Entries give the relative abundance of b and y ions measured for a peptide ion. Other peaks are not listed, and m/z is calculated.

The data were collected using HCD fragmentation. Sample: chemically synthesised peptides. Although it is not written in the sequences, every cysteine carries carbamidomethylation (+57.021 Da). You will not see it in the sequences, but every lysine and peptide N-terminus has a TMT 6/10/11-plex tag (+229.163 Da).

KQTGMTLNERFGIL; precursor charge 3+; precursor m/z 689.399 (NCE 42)
132.1019	12 <y1>
245.1860	7 <y2>
294.2177	28 <b1++>
358.2470	27 <b2++>
408.7708	26 <b3++>
437.2816	55 <b4++>
502.8018	65 <b5++>
553.3256	100 <b6++>
587.4281	20 <b1>
605.3770	35 <y5>
609.8677	34 <b7++>
666.8891	49 <b8++>
715.4867	6 <b2>
731.4104	26 <b9++>
734.4196	9 <y6>
848.4625	26 <y7>
873.5558	8 <b4>
961.5466	15 <y8>
1004.5963	9 <b5>
1062.5942	16 <y9>
1105.6440	10 <b6>
1250.6561	16 <y11>
1351.7039	13 <y12>
1479.7625	9 <y13>

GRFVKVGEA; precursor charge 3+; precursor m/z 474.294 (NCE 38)
219.0975	14 <y2>
222.1500	100 <b2++>
276.1190	29 <y3>
287.1917	14 <b1>
295.6842	18 <b3++>
375.1874	14 <y4>
443.2928	7 <b2>
590.3612	18 <b3>
689.4296	50 <b4>
732.4453	43 <y5>
831.5137	14 <y6>
978.5822	11 <y7>

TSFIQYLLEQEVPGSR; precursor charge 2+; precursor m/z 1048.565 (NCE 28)
175.1190	6 <y1>
331.2179	25 <b1>
416.2252	100 <y4>
418.2499	13 <b2>
515.2936	35 <y5>
565.3184	26 <b3>
678.4024	30 <b4>
772.3948	36 <y7>
806.4610	21 <b5>
901.4374	21 <y8>
969.5243	17 <b6>
1014.5214	19 <y9>
1082.6084	18 <b7>
1127.6055	18 <y10>
1290.6688	16 <y11>
1324.7350	9 <b9>
1418.7274	13 <y12>
1581.8362	12 <b11>
1680.9047	13 <b12>

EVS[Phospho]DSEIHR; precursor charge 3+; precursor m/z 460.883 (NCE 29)
156.5926	14 <y2++>
175.1190	34 <y1>
213.1346	32 <y3++>
277.6559	6 <y4++>
312.1779	80 <y2>
321.1719	61 <y5++>
359.2128	13 <b1>
378.6854	4 <y6++>
425.2619	100 <y3>
458.2812	10 <b2>
554.3045	31 <y4>
641.3365	18 <y5>
740.3065	4 <b4>
827.3386	2 <b5>

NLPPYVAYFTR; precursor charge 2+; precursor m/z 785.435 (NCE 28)
175.1190	9 <y1>
344.2131	46 <b1>
457.2972	100 <b2>
554.3500	4 <b3>
557.2900	8 <y9++>
586.2984	2 <y4>
657.3355	4 <y5>
756.4039	3 <y6>
814.4661	6 <b5>
913.5345	4 <b6>
984.5716	9 <b7>
1016.5200	9 <y8>
1113.5728	80 <y9>
1147.6349	6 <b8>
1226.6569	10 <y10>
1294.7034	2 <b9>

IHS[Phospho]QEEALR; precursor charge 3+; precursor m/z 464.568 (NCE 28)
175.1190	49 <y1>
240.6602	59 <b2++>
288.2030	14 <y2>
309.1663	1 <y5++>
324.1594	21 <b3++>
343.2543	56 <b1>
359.2401	57 <y3>
373.1956	3 <y6++>
388.1887	12 <b4++>
452.7100	35 <b5++>
480.3132	82 <b2>
488.2827	100 <y4>
517.2313	22 <b6++>
525.2242	4 <y8++>
552.7499	12 <b7++>
617.3253	71 <y5>
745.3839	12 <y6>
912.3823	3 <y7>

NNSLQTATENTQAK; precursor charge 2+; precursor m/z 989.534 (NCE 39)
344.2131	47 <b1>
376.2757	100 <y1>
447.3128	66 <y2>
458.2561	31 <b2>
545.2881	82 <b3>
546.2983	17 <y8++>
575.3714	34 <y3>
658.3721	62 <b4>
676.4191	33 <y4>
786.4307	53 <b5>
790.4620	31 <y5>
887.4784	36 <b6>
919.5046	15 <y6>
958.5155	40 <b7>
1020.5523	31 <y7>
1059.5632	12 <b8>
1091.5895	19 <y8>
1192.6371	18 <y9>

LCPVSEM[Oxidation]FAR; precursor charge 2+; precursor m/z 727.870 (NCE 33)
175.1190	62 <y1>
246.1561	8 <y2>
343.2543	100 <b1>
393.2245	12 <y3>
476.7315	1 <y8++>
503.2849	82 <b2>
540.2599	10 <y4>
556.7468	3 <y9++>
600.3377	3 <b3>
699.4061	36 <b4>
756.3345	5 <y6>
786.4381	13 <b5>
915.4807	26 <b6>
952.4557	12 <y8>
1062.5161	6 <b7>
1112.4863	10 <y9>
1209.5846	2 <b8>
1280.6217	3 <b9>

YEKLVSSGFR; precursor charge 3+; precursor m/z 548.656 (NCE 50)
175.1190	100 <y1>
322.1874	7 <y2>
379.2088	13 <y3>
393.2336	36 <b1>
440.2707	51 <b3++>
466.2408	15 <y4>
496.8127	33 <b4++>
522.2761	49 <b2>
546.3469	11 <b5++>
553.2729	24 <y5>
561.8453	1 <y8++>
589.8629	8 <b6++>
626.3666	2 <y9++>
633.3789	4 <b7++>
652.3413	17 <y6>
735.4238	5 <b9++>
765.4254	15 <y7>
879.5340	3 <b3>
992.6181	2 <b4>

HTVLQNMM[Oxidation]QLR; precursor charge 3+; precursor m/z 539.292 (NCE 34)
175.1190	26 <y1>
184.1182	4 <b1++>
234.6420	23 <b2++>
284.1762	30 <b3++>
288.2030	13 <y2>
340.7183	17 <b4++>
347.6724	5 <y5++>
367.2291	39 <b1>
404.7476	18 <b5++>
416.2616	22 <y3>
461.7690	12 <b6++>
468.2768	78 <b2>
527.2892	4 <b7++>
563.2970	20 <y4>
567.3452	100 <b3>
680.4293	44 <b4>
694.3375	16 <y5>
808.3804	27 <y6>
922.5308	4 <b6>
936.4390	14 <y7>
1049.5231	3 <y8>

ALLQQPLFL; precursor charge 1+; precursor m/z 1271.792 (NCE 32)
279.1703	9 <y2>
301.2073	33 <b1>
392.2544	1 <y3>
414.2914	69 <b2>
489.3072	13 <y4>
527.3754	69 <b3>
617.3657	2 <y5>
655.4340	94 <b4>
783.4926	100 <b5>
880.5453	4 <b6>
993.6295	14 <b7>
1140.6979	8 <b8>